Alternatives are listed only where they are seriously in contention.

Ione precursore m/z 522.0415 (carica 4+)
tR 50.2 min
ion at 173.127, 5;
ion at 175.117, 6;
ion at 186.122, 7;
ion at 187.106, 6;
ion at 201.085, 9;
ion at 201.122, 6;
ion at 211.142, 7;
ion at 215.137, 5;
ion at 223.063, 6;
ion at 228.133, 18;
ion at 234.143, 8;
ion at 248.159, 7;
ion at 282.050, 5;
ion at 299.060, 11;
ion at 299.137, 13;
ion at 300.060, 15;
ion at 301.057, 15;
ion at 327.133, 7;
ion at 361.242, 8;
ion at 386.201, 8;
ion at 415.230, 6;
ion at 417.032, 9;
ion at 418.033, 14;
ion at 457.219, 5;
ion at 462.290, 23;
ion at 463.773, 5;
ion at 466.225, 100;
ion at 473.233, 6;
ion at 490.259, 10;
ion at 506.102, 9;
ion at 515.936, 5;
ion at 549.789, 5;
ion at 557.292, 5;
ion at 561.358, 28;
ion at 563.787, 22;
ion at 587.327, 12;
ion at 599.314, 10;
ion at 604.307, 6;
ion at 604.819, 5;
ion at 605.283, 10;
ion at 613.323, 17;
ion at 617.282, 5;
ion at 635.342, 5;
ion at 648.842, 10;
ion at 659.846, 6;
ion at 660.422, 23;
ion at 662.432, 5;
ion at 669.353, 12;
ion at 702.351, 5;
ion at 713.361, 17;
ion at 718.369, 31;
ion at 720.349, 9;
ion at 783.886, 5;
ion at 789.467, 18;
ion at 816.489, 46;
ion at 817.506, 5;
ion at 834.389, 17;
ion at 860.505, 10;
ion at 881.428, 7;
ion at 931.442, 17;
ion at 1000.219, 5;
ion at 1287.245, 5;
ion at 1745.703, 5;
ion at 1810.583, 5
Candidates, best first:
  [Carbamidomethyl]-KAESPVKEEAVAEVVTITK (70%)
  K[Carbamidomethyl]AESPVKEEAVAEVVTITK (20%)
Source protein: Neurofilament medium polypeptide (NEFM, P07197) | Position in protein: 733-751 | Precursor neutral mass: 2084.137 Da
What each peak is (first sequence): 561.358 -> y5 | 462.290 -> y4 | 660.422 -> y6 | 563.787 -> b10(2+) | 789.467 -> y7 | 713.361 -> b13(2+) | 613.323 -> b11(2+) | 669.353 -> b6 | 860.505 -> y8 | 648.842 -> b12(2+) | 386.201 -> b3 | 361.242 -> y3 | 248.159 -> y2 | 186.122 -> b1 | 473.233 -> b4

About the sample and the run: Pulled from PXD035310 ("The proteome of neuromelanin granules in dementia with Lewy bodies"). The sample originates from Homo sapiens. Proteins were cut into peptides with trypsin. Measured on Orbitrap Fusion Lumos (HCD).